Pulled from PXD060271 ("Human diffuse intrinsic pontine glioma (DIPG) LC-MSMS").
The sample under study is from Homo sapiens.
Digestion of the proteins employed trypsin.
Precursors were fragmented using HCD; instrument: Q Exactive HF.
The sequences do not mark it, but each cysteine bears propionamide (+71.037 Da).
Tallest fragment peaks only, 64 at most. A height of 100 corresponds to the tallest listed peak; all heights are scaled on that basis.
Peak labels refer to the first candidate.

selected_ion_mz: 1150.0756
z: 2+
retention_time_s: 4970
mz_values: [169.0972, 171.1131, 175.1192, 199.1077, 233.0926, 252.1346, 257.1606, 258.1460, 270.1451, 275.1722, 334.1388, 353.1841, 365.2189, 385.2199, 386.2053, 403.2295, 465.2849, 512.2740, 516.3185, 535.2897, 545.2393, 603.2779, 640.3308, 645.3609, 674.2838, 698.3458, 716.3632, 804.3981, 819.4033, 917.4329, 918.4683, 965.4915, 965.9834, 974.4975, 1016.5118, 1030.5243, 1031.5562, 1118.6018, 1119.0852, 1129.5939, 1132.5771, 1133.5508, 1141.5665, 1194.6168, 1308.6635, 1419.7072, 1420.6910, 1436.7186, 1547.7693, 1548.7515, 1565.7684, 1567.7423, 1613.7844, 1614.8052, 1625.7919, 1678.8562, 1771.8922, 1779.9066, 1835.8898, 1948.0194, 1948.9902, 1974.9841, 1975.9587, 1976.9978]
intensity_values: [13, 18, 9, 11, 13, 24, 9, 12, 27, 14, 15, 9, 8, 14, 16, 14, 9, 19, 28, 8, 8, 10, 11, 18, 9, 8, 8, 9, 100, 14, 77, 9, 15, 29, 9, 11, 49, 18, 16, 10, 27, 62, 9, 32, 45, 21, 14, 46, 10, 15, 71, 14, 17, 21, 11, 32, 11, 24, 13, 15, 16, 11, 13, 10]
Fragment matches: internal PA = 169.0972 | internal TP-CO = 171.1131 | internal TP = 199.1077 | b2-H2O = 233.0926 | internal TPA-H2O = 252.1346 | y2-H2O = 257.1606 | y2-NH3 = 258.1460 | internal TPA = 270.1451 | y2 = 275.1722 | b3-H2O = 334.1388 | y3-H2O = 385.2199 | y3-NH3 = 386.2053 | y3 = 403.2295 | internal PATLE = 512.2740 | y4 = 516.3185 | internal CELQ = 545.2393 | b6-H2O = 603.2779 | internal PATLEQ = 640.3308 | y5 = 645.3609 | b7-H2O = 716.3632 | y6 = 819.4033 | y7 = 918.4683 | y16-H2O^2 = 965.4915 | y16-NH3^2 = 965.9834 | y16^2 = 974.4975 | y17-NH3^2 = 1016.5118 | y8 = 1031.5562 | precursor-NH3^2 = 1141.5665 | y9 = 1194.6168 | y10 = 1308.6635 | y11-NH3 = 1419.7072 | y11 = 1436.7186 | y12-H2O = 1547.7693 | y12-NH3 = 1548.7515 | y12 = 1565.7684 | y13 = 1678.8562 | y14 = 1779.9066 | y16 = 1948.0194
Peptide call: YSTPATLEQNYIVCELQQK
Conf.: 99%
Theoretical neutral mass: 2298.1202 Da
Cleavages seen: 14 of 18
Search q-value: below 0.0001
From protein: Probable ATP-dependent RNA helicase DDX10 (DDX10, Q13206)
Taxon: Homo sapiens
Neutral mass: 2298.137 Da
Stretches of unproven order: Y1-T3, P4-A5, Q18-K19